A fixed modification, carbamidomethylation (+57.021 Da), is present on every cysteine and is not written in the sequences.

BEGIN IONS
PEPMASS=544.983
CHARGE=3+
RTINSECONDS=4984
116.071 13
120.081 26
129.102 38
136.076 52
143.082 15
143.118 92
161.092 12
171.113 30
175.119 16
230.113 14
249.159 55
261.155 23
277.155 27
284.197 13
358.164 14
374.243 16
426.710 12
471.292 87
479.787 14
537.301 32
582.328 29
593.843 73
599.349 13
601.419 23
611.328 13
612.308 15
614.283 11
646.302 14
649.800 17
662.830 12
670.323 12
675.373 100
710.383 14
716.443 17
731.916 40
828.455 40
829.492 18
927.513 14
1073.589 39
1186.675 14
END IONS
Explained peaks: 129.102 is y1-H2O, 136.076 is immonium Y, 143.118 is a2, 171.113 is b2, 249.159 is IY-CO internal, 277.155 is IY internal, 284.197 is b3, 358.164 is IDE internal, 479.787 is y8(2+), 537.301 is y9(2+), 593.843 is y10(2+), 601.419 is y5, 675.373 is b6, 716.443 is y6, 731.916 is y12(2+), 1073.589 is y9, 1186.675 is y10
First choice: GIIYIDEIDKVARK - 99%
Modifications: none
Elemental formula: C74H125N19O22
Theoretical neutral mass: 1631.9247 Da
Share of listed intensity explained: 60%
Bond coverage: 7 of 13
From protein: ATP-dependent Clp protease ATP-binding subunit ClpX (clpX, A0ABM5LZN5)
Position in protein: 176-189
Protein's organism: Bacillus atrophaeus
Residues whose order the peaks leave open: G1-I2, E7-I8, K10-K14
Likely co-fragmented peptide: STGPYSLVTQQPLGGK (3+), giving 261.155 is y3, 471.292 is y5, 599.349 is y6, 828.455 is y8

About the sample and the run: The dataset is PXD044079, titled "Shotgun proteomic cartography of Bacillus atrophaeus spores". Sampled organism(s): Bacillus atrophaeus ATCC 9372. Sample details: strain: ATCC 9372; material: spores; extract: SDS-PAGE single band, trypsin digest. Proteins were cut into peptides with trypsin. The spectra were recorded on Q Exactive HF.